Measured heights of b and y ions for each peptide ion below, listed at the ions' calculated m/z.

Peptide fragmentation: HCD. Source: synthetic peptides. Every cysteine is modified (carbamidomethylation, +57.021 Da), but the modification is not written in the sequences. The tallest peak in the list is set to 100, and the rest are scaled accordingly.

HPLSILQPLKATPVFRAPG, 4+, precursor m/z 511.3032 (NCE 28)
m/z 173.09, intensity 12, ann y2
m/z 235.12, intensity 15, ann b2
m/z 274.15, intensity 2, ann y5++
m/z 274.66, intensity 2, ann b5++
m/z 331.21, intensity 13, ann b6++
m/z 348.20, intensity 2, ann b3
m/z 372.21, intensity 15, ann y7++
m/z 395.23, intensity 3, ann b7++
m/z 400.23, intensity 7, ann y4
m/z 418.58, intensity 5, ann y12+++
m/z 435.24, intensity 7, ann b4
m/z 458.26, intensity 3, ann y9++
m/z 522.30, intensity 16, ann y10++
m/z 547.30, intensity 75, ann y5
m/z 548.32, intensity 71, ann b5
m/z 578.85, intensity 5, ann y11++
m/z 599.87, intensity 6, ann b11++
m/z 600.36, intensity 5, ann b16+++
m/z 624.04, intensity 3, ann b17+++
m/z 627.37, intensity 100, ann y12++
m/z 646.37, intensity 14, ann y6
m/z 650.39, intensity 23, ann b12++
m/z 661.40, intensity 41, ann b6
m/z 691.40, intensity 5, ann y13++
m/z 743.42, intensity 36, ann y7
m/z 789.46, intensity 9, ann b7
m/z 844.47, intensity 11, ann y8
m/z 915.50, intensity 13, ann y9
m/z 999.60, intensity 3, ann b9
m/z 1043.60, intensity 3, ann y10

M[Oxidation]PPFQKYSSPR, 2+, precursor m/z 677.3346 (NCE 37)
m/z 175.12, intensity 10, ann y1
m/z 245.10, intensity 6, ann b2
m/z 272.17, intensity 11, ann y2
m/z 359.20, intensity 6, ann y3
m/z 373.19, intensity 11, ann b6++
m/z 433.23, intensity 2, ann y7++
m/z 446.24, intensity 22, ann y4
m/z 506.76, intensity 5, ann y8++
m/z 555.29, intensity 25, ann y9++
m/z 603.82, intensity 52, ann y10++
m/z 609.30, intensity 48, ann y5
m/z 737.39, intensity 31, ann y6
m/z 865.45, intensity 30, ann y7
m/z 995.47, intensity 2, ann b8
m/z 1012.52, intensity 27, ann y8
m/z 1109.57, intensity 100, ann y9
m/z 1206.63, intensity 10, ann y10

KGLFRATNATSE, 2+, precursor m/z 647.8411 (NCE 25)
m/z 148.06, intensity 14, ann y1
m/z 186.12, intensity 3, ann b2
m/z 235.09, intensity 52, ann y2
m/z 299.21, intensity 4, ann b3
m/z 336.14, intensity 14, ann y3
m/z 407.18, intensity 3, ann y4
m/z 444.76, intensity 6, ann b8++
m/z 446.28, intensity 2, ann b4
m/z 480.27, intensity 31, ann b9++
m/z 521.22, intensity 2, ann y5
m/z 530.80, intensity 100, ann b10++
m/z 574.31, intensity 61, ann b11++
m/z 602.38, intensity 3, ann b5
m/z 622.27, intensity 1, ann y6
m/z 673.41, intensity 2, ann b6
m/z 774.46, intensity 3, ann b7
m/z 849.41, intensity 2, ann y8
m/z 888.51, intensity 5, ann b8
m/z 959.54, intensity 10, ann b9
m/z 996.47, intensity 4, ann y9
m/z 1060.59, intensity 11, ann b10
m/z 1109.56, intensity 3, ann y10
m/z 1147.62, intensity 1, ann b11
m/z 1166.58, intensity 17, ann y11

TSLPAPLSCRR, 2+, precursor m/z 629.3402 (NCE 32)
m/z 175.12, intensity 43, ann y1
m/z 189.09, intensity 17, ann b2
m/z 302.17, intensity 4, ann b3
m/z 394.71, intensity 19, ann y6++
m/z 399.22, intensity 4, ann b4
m/z 430.23, intensity 3, ann y7++
m/z 478.76, intensity 100, ann y8++
m/z 535.30, intensity 23, ann y9++
m/z 578.28, intensity 3, ann y4
m/z 578.82, intensity 10, ann y10++
m/z 691.37, intensity 2, ann y5
m/z 788.42, intensity 14, ann y6
m/z 859.46, intensity 5, ann y7
m/z 956.51, intensity 22, ann y8
m/z 1083.56, intensity 8, ann b10